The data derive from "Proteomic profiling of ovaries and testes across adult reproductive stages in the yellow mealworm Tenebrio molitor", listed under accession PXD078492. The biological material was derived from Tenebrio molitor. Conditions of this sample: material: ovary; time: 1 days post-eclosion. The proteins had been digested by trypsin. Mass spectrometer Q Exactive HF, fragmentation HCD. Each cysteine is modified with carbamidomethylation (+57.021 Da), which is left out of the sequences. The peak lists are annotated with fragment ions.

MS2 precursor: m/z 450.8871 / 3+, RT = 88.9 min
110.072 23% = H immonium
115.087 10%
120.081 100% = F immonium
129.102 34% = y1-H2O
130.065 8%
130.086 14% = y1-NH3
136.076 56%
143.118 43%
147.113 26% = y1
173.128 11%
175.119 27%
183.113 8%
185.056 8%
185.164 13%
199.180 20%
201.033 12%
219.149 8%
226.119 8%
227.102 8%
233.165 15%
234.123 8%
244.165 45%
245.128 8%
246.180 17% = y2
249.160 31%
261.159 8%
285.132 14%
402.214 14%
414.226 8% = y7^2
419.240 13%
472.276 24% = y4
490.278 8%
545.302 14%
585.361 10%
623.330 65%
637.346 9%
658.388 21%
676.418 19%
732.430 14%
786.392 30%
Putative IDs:
1. DNFFHFAPEVK (prob. 0.90)
Mods: none
Formula: C65H87N15O17
Calculated mass: 1349.6404 Da
Mass error: -0.7 ppm
Cleavages seen: 4 of 10
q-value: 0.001
Taxon: Tenebrio molitor
Observed mass: 1349.639 Da
Residues the ladder does not order: D1-F4, H5-A7, P8-E9